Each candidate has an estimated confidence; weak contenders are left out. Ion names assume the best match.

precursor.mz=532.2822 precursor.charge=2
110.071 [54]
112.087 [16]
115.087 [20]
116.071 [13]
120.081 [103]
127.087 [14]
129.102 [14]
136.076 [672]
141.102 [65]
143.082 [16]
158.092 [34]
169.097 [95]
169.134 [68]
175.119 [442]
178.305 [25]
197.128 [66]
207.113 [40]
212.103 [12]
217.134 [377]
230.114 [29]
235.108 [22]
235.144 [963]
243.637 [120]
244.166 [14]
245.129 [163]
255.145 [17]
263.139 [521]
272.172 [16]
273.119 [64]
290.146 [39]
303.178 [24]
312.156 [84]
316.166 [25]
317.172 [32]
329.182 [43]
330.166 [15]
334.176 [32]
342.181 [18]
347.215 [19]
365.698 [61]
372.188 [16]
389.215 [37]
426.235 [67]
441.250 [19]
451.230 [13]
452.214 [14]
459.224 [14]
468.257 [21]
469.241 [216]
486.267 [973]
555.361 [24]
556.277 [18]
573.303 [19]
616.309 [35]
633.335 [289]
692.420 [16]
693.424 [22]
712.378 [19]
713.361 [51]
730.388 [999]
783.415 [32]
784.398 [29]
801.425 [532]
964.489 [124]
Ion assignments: 175.119 (y1 +R); 290.146 (y2 +D); 389.215 (y3 +V); 486.267 (y4 +P); 243.637 (y4^2); 633.335 (y5 +F); 317.172 (y5^2); 730.388 (y6 +P); 365.698 (y6^2); 801.425 (y7 +A); 964.489 (y8 +Y); 263.139 (b2 +VY); 334.176 (b3 +A); 158.092 (y1-NH3); 273.119 (y2-NH3); 372.188 (y3-NH3); 468.257 (y4-H2O); 469.241 (y4-NH3); 616.309 (y5-NH3); 712.378 (y6-H2O); 713.361 (y6-NH3); 783.415 (y7-H2O); 784.398 (y7-NH3); 245.129 (b2-H2O); 316.166 (b3-H2O); 235.144 (a2); 141.102 (internal AP-CO); 169.097 (internal AP); 169.134 (internal PV-CO); 197.128 (internal PV); 207.113 (internal YA-CO); 235.108 (internal YA); 312.156 (internal PVD); 342.181 (internal PFP); 441.250 (internal PFPV); 459.224 (internal FPVD); 556.277 (internal PFPVD); 112.087 (imm R-NH3); 120.081 (imm F); 136.076 (imm Y)
Best match: VYAPFPVDR
Reliability: 99%
Competing matches: nothing close
Mods: none; Molecular formula: C51H74N12O13; Precursor error: +0.0 ppm; Matched intensity: 89%; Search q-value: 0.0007; Residues the ladder does not order: none

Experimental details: The sample was prepared from Scylla paramamosain. The proteins were cleaved with trypsin. MS/MS on Orbitrap Fusion Lumos, fragmentation by HCD.